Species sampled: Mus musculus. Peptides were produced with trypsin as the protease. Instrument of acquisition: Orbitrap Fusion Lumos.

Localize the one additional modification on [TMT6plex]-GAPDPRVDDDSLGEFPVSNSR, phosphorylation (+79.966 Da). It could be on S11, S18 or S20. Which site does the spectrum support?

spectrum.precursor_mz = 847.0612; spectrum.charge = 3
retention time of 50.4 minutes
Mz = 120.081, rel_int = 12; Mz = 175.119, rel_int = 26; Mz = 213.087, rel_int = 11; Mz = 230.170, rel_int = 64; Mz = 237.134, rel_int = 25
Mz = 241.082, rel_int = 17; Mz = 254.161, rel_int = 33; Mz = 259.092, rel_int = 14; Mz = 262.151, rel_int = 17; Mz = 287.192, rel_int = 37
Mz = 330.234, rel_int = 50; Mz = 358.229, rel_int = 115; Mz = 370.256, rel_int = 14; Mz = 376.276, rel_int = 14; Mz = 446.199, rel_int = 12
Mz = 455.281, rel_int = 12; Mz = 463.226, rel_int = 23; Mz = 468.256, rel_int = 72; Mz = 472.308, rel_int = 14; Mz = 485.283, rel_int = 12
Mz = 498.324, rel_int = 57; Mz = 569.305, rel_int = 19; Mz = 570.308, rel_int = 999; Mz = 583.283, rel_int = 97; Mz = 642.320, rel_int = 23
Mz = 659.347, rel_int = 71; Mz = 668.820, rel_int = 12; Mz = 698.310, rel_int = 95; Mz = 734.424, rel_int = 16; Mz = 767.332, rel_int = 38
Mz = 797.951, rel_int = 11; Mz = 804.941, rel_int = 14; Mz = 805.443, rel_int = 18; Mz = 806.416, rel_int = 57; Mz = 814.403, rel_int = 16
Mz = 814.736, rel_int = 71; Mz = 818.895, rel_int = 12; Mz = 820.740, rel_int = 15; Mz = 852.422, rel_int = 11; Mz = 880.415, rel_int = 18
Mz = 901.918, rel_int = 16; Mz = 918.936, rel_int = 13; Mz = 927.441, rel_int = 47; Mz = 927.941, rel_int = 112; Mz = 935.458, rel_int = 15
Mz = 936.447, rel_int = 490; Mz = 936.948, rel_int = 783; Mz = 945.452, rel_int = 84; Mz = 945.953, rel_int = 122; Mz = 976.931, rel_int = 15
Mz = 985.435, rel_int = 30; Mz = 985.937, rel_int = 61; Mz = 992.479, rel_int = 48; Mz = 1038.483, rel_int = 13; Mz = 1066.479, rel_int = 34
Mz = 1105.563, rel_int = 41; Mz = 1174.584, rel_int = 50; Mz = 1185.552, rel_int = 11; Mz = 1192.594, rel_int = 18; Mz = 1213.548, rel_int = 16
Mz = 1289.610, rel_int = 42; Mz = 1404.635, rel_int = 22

[TMT6plex]-GAPDPRVDDDS[Phospho]LGEFPVSNSR, with S11 as the site. Judged by y6 at 659.347, y7 at 806.416 and y9 at 992.479, the fit is to S11 and not to S18. Checked against y6 at 659.347, y7 at 806.416 and y9 at 992.479: S11 fits, no fit for S20.

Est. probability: 99%
Matched peaks:
m/z 175.119: y1 +R
m/z 262.151: y2 +S
m/z 463.226: y4 +SN
m/z 659.347: y6 +PV
m/z 806.416: y7 +F
m/z 935.458: y8 +E
m/z 992.479: y9 +G
m/z 1105.563: y10 +L
m/z 985.435: y17(2+)
m/z 287.192: b1 +[TMT6plex]-G
m/z 358.229: b2 +A
m/z 455.281: b3 +P
m/z 570.308: b4 +D
m/z 446.199: y4-NH3
m/z 642.320: y6-NH3
m/z 1174.584: y11-H3PO4
m/z 1289.610: y12-H3PO4
m/z 1404.635: y13-H3PO4
m/z 936.447: y17-H3PO4(2+)
m/z 976.931: y17-NH3(2+)
m/z 668.820: b11-H3PO4(2+)
m/z 330.234: a2
m/z 814.403: p-H3PO4(3+)
m/z 213.087: internal-PD
m/z 254.161: internal-PR
m/z 468.256: internal-DPRV
m/z 583.283: internal-PRVDD
m/z 698.310: internal-PRVDDD
m/z 120.081: F immonium
m/z 230.170: tag ion
m/z 936.948: y17-H3PO4(2+) 13C
m/z 985.937: y17(2+) 13C